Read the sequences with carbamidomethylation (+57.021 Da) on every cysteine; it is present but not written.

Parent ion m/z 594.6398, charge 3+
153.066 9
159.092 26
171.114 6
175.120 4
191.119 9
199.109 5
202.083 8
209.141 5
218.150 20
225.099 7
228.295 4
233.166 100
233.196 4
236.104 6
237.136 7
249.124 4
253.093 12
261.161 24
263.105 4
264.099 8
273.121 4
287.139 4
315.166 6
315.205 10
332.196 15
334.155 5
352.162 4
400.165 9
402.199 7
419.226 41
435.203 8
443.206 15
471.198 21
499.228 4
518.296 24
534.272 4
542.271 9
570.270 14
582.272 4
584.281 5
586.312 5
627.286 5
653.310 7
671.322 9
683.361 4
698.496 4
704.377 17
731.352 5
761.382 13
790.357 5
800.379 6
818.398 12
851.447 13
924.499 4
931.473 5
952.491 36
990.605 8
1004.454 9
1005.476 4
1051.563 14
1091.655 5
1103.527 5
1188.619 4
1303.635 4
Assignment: FLAFDHVTFWVSNAK
Confidence: very strong, 99%
Other possibilities: none
Chemical formula: C87H120N20O21 | Precursor mass error: +2.2 ppm | Share of listed intensity explained: 71% | From protein: 4-hydroxyphenylpyruvate dioxygenase (A0A8R2G765) | Species: Bombyx mori
Identified fragments: a2 at 233.166, y4 at 419.226, y8 at 952.491, Imm-W at 159.092, b2 at 261.161, y5 at 518.296, int AFDH at 471.198, y2 at 218.150, y6 at 704.377, b3 at 332.196, y9 at 1051.563, y13(2+) at 761.382, y7 at 851.447, int DH at 253.093, b14(2+) at 818.398, int FDH at 400.165, int TFW at 435.203, int SN at 202.083, int HV at 237.136, int DH-28 at 225.099, y4-17 at 402.199, y3-17 at 315.166, int HV-28 at 209.141, int FW at 334.155, b6 at 731.352, b8 at 931.473, int FDHV at 499.228, int SNA at 273.121, int DHV at 352.162, y11 at 1303.635, int VTFW at 534.272, int TF at 249.124, y10 at 1188.619, int FD at 263.105

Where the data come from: Species: Bombyx mori. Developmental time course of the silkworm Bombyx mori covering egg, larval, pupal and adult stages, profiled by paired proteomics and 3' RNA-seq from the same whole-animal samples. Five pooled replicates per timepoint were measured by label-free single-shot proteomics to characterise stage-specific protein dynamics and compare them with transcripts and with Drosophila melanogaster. The sample: material: whole animal; time: pupa, day 3 post-pupation; stage: pupa. The proteins had been digested by trypsin. Instrument and fragmentation method: Orbitrap Exploris 480, HCD.